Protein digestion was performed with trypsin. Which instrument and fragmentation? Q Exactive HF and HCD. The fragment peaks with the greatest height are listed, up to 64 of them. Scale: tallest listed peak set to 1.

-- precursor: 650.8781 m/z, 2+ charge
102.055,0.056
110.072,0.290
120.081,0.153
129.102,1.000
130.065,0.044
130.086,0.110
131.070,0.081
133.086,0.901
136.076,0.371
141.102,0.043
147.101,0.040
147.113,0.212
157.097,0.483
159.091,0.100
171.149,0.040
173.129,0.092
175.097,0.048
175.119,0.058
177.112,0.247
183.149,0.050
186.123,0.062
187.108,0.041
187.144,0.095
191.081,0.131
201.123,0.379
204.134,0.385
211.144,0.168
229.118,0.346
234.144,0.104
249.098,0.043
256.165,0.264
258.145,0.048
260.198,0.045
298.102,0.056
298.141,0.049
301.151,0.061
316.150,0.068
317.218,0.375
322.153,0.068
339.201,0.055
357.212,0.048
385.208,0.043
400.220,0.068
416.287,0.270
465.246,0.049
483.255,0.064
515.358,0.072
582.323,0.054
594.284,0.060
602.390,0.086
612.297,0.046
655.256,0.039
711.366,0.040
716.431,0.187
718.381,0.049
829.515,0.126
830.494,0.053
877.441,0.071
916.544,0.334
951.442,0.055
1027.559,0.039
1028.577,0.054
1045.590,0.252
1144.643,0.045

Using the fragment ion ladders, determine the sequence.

The neutral mass calculated from the precursor m/z 650.8781 and charge 2+ is 1299.742 Da.

y ladder as read from the C-terminus, with water plus a proton (19.018) as the base:
y1 147.113: +128.095 = K
y2 204.134: +57.021 = G
y3 317.218: +113.084 = L/I
y4 416.287: +99.069 = V
y5 515.358: +99.071 = V
y6 602.390: +87.032 = S
y7 716.431: +114.041 = N
y8 829.515: +113.084 = L/I
y9 916.544: +87.029 = S
y10 1045.590: +129.046 = E
The gap from the last y ion to the whole peptide (MH+) is 255.16, which corresponds to possibly R + V (order not shown)

From a start of one proton (1.007), the b ions read from the N-terminal end:
b? 157.097: +156.090 = possibly R, or G + V (order not shown)
b? 256.165: +99.068 = V
b? 385.208: +129.043 = E

Reading, N- to C-terminus: {156.090}VESLNSVVLGK (unresolved stretches are given as masses). Any L could be I.

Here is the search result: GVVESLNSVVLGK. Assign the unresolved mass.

GV weighs 156.090, for the gap of 156.090.
The peptide's calculated mass is 1299.740 Da.

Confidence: confident, 99%
Peak identities:
E immonium	102.055
a2	129.102
y1-NH3	130.086
y1	147.113
b2	157.097
int(SL-CO)	173.129
y2-H2O	186.123
y2-NH3	187.108
int(SL)	201.123
y2	204.134
int(VE)	229.118
b3	256.165
int(VES-H2O)	298.141
int(NSV)	301.151
int(VES)	316.150
y3	317.218
a4	357.212
b4	385.208
int(NSVV)	400.220
y4	416.287
y5	515.358
y6	602.390
y7	716.431
y8	829.515
y9	916.544
y10	1045.590